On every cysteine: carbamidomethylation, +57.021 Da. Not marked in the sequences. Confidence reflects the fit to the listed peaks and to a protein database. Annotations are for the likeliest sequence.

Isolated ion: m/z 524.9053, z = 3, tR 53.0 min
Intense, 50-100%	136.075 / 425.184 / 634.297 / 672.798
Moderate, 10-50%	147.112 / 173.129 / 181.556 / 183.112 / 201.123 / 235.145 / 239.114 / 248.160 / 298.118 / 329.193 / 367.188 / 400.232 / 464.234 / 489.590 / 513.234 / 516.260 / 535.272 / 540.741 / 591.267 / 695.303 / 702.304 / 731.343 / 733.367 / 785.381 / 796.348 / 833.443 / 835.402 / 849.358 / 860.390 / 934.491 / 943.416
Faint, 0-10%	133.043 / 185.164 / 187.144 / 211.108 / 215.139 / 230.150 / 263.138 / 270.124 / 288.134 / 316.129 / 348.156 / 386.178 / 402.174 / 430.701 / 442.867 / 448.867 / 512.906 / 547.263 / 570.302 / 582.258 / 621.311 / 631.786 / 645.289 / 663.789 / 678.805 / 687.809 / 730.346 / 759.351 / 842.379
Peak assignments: 133.043 C(cam) immonium | 136.075 Y immonium | 147.112 y1 | 201.123 a2 | 211.108 b2-H2O | 230.150 y2-H2O | 248.160 y2 | 348.156 y6²⁺ | 402.174 int(YTH) | 430.701 b7-H2O²⁺ | 448.867 y11³⁺ | 464.234 y4 | 535.272 y5 | 540.741 y9²⁺ | 582.258 y10-H2O²⁺ | 591.267 y10²⁺ | 663.789 y11-H2O²⁺ | 672.798 y11²⁺ | 695.303 y6 | 759.351 b6-H2O | 796.348 y7 | 860.390 b7-H2O | 943.416 y8
Sequence: EVYTHFTCATDTK
Estimated confidence: 0.99
Could also be: n/a
Modified residues: only the fixed ones
Mass error: +0.9 ppm
Bonds covered: 10 of 12
Organism: Mus musculus
Residues the ladder does not order: E1-V2, T10-D11

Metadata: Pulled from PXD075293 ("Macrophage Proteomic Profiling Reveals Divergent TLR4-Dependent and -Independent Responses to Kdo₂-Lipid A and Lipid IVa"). Sample source (organism): Mus musculus. Recorded for this sample: strain: immortalized bone-marrow-derived macrophages (iBMDM); material: cells; genotype: wild type; treatment: Pam3CSK4 priming then transfected Kdo2-lipid A (double stimulation); time: 6 h priming then 24 h transfection. Cleaved with trypsin. Fragmentation was carried out by HCD, with LTQ Orbitrap Elite as the instrument.